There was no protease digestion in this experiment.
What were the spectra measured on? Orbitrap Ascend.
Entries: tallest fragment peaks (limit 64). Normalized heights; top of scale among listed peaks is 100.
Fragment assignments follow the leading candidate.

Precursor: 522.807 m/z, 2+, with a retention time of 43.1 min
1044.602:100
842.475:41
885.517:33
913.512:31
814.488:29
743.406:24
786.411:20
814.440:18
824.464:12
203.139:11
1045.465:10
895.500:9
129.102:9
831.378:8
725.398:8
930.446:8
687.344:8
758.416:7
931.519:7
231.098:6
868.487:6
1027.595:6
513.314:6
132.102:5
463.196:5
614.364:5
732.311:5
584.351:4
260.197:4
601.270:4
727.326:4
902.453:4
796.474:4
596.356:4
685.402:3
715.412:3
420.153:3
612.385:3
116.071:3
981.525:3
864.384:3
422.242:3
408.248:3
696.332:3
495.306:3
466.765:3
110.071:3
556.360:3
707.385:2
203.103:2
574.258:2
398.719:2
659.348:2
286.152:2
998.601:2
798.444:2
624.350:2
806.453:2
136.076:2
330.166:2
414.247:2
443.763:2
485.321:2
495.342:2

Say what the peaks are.
132.102,y1 +L
203.139,y2 +A
286.152,b2 +RE
414.247,b3 +K
513.314,b4 +V
614.364,b5 +T
743.406,b6 +E
842.475,b7 +V
913.512,b8 +A
495.306,b4-H2O
596.356,b5-H2O
725.398,b6-H2O
824.464,b7-H2O
895.500,b8-H2O
485.321,a4
715.412,a6
885.517,a8
1044.602,prec
330.166,VTE internal

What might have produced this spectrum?
REKVTEVAL - near certain, 98%

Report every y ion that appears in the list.
y1 and y2.

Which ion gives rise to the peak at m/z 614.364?
The ion observed at m/z 614.364 is b5. It represents the first 5 residues (REKVT), charge 1+.

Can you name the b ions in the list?
b2, b3, b4, b5, b6, b7 and b8.